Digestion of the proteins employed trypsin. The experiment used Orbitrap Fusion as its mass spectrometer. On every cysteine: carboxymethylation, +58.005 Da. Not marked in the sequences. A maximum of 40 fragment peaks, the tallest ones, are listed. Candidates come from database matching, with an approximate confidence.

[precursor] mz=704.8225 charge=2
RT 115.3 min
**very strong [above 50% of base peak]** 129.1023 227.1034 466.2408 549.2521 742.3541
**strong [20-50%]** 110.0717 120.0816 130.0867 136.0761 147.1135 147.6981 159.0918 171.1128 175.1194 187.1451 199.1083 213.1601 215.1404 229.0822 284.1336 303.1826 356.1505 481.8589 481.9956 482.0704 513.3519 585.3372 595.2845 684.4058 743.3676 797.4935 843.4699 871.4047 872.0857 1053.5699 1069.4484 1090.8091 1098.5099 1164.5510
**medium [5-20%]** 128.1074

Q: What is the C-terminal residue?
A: Arginine, written R.

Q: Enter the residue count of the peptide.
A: It contains 11 residues.

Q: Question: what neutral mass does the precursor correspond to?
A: The expression (m/z − 1.00728) × 2 evaluates to 1407.630 Da.

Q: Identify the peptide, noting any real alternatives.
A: (-17.03)-QISPEEFEYQR, 0.99

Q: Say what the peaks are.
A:
- imm. F, 120.0816
- imm. Y, 136.0761
- y1, 175.1194
- y2, 303.1826
- y3, 466.2408
- y8(2+), 549.2521
- y4, 595.2845
- y5, 742.3541
- y6, 871.4047